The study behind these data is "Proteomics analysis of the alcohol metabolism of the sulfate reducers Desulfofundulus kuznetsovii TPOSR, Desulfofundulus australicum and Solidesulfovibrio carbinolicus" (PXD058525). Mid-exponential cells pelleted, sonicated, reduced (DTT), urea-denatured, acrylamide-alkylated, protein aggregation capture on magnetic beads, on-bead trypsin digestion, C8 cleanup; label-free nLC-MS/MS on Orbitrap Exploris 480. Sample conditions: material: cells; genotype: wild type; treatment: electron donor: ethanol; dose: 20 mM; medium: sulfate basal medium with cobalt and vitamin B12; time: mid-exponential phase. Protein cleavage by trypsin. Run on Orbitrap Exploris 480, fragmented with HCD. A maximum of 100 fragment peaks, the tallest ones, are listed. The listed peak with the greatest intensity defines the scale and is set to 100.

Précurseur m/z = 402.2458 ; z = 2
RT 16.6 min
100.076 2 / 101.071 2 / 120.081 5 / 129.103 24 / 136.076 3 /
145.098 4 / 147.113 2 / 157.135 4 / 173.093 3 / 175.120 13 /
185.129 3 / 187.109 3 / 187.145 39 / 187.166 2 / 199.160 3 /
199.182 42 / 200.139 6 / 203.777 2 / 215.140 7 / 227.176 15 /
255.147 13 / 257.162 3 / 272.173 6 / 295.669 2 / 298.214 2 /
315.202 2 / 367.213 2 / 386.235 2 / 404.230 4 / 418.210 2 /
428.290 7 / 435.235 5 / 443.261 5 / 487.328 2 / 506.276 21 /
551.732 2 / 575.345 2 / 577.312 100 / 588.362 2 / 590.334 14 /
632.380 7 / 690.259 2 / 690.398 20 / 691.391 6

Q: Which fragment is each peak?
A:
  175.120 y(1)
  272.173 y(2)
  435.235 y(3)
  506.276 y(4)
  577.312 y(5)
  690.398 y(6)
  227.176 b(2)
  298.214 b(3)
  255.147 y(2)-NH3
  418.210 y(3)-NH3
  199.182 a(2)
  157.135 int. LA-CO
  185.129 int. LA
  136.076 imm(Y)

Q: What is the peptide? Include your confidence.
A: LLAAYPR
Assignment confidence: 99%

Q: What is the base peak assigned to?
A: At m/z 577.312 the ion is y(5), which denotes the last 5 residues (AAYPR), charge 1+.

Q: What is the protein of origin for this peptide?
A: histidine kinase (C3Y92_13130, A0A4P6HLQ6, Solidesulfovibrio carbinolicus), residues 882 to 888.

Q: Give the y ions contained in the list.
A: y1, y2, y3, y4, y5 and y6.

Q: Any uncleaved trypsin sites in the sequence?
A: There are none.